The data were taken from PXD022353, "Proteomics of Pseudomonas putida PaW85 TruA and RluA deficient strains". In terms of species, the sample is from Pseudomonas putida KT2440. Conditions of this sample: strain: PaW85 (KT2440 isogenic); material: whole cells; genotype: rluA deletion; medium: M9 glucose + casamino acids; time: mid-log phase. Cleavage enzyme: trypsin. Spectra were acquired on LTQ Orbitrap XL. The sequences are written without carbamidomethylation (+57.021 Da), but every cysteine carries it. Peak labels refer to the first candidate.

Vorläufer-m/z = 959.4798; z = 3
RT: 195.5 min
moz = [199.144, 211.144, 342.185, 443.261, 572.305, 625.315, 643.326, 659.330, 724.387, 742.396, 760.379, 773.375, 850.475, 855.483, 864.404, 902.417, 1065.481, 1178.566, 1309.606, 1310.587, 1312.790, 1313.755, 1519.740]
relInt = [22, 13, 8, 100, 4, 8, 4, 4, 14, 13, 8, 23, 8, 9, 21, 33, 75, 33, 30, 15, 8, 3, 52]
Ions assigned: [(443.26, "y4"), (572.31, "y5"), (659.33, "y6"), (773.38, "y7"), (902.42, "y8"), (1065.48, "y9"), (1178.57, "y10"), (1309.61, "y11"), (1519.74, "y13"), (760.38, "y13++"), (199.14, "b2"), (643.33, "b6"), (742.40, "b7"), (855.48, "b8"), (625.32, "b6-H2O"), (724.39, "b7-H2O"), (211.14, "PL internal"), (342.19, "PLM internal")]
Suggested sequence: VVIDESVIEGTSQPLMIYENSEPQAK
Confidence: 0.99
Monoisotopic mass: 2875.4161 Da; Mass error: +0.5 ppm; Share of listed intensity explained: 89%; From protein: ATP-dependent Clp protease ATP-binding subunit ClpX (clpX, Q88KI9); Location: 412-437; Species: Pseudomonas putida; Observed mass: 2875.418 Da; Stretches of unproven order: I3-S6, E9-Q13, P14-L15, P23-K26